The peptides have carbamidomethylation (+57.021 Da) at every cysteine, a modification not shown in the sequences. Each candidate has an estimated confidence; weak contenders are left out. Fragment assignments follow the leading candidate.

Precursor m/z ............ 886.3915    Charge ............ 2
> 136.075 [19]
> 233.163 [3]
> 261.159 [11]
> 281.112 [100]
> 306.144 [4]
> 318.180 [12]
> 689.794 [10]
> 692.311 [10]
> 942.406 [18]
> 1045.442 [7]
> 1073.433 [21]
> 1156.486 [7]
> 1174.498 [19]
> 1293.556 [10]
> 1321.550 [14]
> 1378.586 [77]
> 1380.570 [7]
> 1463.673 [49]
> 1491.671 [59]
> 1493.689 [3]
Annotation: 281.112 [y2 +FD]; 692.311 [b5]; 942.406 [b7 +SY]; 1073.433 [b8 +M]; 1174.498 [b9 +T]; 1321.550 [b10 +F]; 1378.586 [b11 +G]; 689.794 [b11 2+]; 1491.671 [b12 +L]; 1156.486 [b9-H2O]; 1463.673 [a12]; 233.163 [internal LF-CO]; 261.159 [internal LF]; 306.144 [internal TFG]; 318.180 [internal FGL]; 136.075 [Y immonium]
Best candidate: DRSWFSYMTFGLFD
Match probability: 0.99
Chemical formula: C84H110N18O23S; Theoretical neutral mass: 1770.7712 Da; Precursor error: -1.5 ppm; Explained intensity: 94%; Bonds covered: 7 of 13; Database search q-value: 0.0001; Residues the ladder does not order: D1-F5, S6-Y7, F13-D14

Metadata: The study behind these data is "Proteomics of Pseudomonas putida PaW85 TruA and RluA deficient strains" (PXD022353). In terms of species, the sample is from Pseudomonas putida KT2440. Recorded for this sample: strain: PaW85 (KT2440 isogenic); material: whole cells; genotype: truA deletion; medium: M9 glucose + casamino acids; time: mid-log phase. The peptides come from proteins digested with trypsin. Recorded on LTQ Orbitrap XL.